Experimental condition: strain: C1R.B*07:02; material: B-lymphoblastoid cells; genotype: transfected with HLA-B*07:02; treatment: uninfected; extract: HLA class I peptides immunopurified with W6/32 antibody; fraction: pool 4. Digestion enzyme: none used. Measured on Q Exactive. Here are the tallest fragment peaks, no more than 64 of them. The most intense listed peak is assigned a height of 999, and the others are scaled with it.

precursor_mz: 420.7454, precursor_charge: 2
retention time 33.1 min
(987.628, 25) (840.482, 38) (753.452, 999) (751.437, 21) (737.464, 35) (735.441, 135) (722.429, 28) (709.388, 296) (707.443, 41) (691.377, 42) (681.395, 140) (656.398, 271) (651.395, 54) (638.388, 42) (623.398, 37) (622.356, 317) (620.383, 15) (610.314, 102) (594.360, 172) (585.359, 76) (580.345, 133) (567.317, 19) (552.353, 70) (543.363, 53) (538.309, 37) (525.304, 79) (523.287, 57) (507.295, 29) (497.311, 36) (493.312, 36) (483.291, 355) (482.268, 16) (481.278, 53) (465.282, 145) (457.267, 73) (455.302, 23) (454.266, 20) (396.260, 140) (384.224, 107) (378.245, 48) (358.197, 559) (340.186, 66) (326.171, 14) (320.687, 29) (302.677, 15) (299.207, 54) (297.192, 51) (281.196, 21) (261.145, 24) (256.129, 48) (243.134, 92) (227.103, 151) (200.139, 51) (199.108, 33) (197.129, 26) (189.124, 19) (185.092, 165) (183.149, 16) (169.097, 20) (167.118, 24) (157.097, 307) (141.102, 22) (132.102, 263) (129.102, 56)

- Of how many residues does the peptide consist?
  Residues: 8.

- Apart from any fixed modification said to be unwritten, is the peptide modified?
  Modifications to report: none.

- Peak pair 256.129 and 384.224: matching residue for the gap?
  A residue mass of 128.095, that of lysine (K), matches the observed gap of 128.095.

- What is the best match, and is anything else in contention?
  SPAKVPEL (0.99)

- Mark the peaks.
  - y1, 132.102
- internal PA-CO, 141.102
- a2, 157.097
- internal PA, 169.097
- b2, 185.092
- internal VP, 197.129
- internal PE-CO, 199.108
- internal AK, 200.139
- internal PE, 227.103
- y2-H2O, 243.134
- b3, 256.129
- y2, 261.145
- internal PAK, 297.192
- internal AKV, 299.207
- internal VPE, 326.171
- y3-H2O, 340.186
- y3, 358.197
- b4, 384.224
- internal PAKV, 396.260
- internal KVPE, 454.266
- y4, 457.267
- b5-H2O, 465.282
- b5, 483.291
- internal PAKVP, 493.312
- a6, 552.353
- b6, 580.345
- y5, 585.359
- internal PAKVPE, 622.356
- y6-H2O, 638.388
- y6, 656.398
- a7, 681.395
- b7-H2O, 691.377
- b7, 709.388
- y7-H2O, 735.441
- y7, 753.452
- p, 840.482

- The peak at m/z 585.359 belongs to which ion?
  m/z 585.359 is identified as y5, representing the last 5 residues (KVPEL), charge 1+.

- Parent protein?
  Intracellular hyaluronan-binding protein 4 (HABP4, Q5JVS0), residues 273 to 280.